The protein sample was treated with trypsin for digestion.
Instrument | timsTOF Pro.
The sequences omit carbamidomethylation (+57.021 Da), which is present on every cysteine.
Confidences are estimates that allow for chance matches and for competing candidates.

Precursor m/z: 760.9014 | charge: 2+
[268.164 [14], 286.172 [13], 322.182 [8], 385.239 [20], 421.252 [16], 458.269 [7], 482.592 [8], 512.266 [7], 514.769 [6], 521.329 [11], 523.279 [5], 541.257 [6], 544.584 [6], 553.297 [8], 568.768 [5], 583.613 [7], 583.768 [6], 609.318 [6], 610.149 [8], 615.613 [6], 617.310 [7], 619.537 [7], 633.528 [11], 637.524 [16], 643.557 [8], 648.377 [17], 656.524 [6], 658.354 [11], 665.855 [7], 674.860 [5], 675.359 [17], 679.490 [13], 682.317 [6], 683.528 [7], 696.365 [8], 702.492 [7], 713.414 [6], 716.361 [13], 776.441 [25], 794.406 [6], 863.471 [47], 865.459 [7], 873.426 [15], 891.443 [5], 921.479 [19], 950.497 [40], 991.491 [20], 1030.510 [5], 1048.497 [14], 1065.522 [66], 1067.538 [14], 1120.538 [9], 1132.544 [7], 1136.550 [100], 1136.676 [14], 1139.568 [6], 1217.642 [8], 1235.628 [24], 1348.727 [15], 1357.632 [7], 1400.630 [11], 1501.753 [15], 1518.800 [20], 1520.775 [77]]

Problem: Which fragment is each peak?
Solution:
322.182 y(2) +FR
421.252 y(3) +V
648.377 y(5) +QV
776.441 y(6) +Q
863.471 y(7) +S
950.497 y(8) +S
1065.522 y(9) +D
1136.550 y(10) +A
1235.628 y(11) +V
1348.727 y(12) +I
674.860 y(12)^2
286.172 b(3) +ATI
385.239 b(4) +V
873.426 b(9)
1048.497 y(9)-NH3
1217.642 y(11)-H2O
609.318 y(11)-H2O^2
665.855 y(12)-H2O^2
268.164 b(3)-H2O
553.297 b(6)-H2O

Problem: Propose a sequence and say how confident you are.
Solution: ATIVADSSQQVVFR
Estimated probability: 99%

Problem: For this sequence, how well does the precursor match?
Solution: The theoretical m/z is 760.9070, which gives an error of -7.4 ppm.

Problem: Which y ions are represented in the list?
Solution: y2, y3, y5, y6, y7, y8, y9, y10, y11 and y12.

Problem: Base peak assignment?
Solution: The peak at m/z 1136.550 is y(10): the last 10 residues (ADSSQQVVFR), charge 1+.

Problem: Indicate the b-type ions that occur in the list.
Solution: b3, b4 and b9.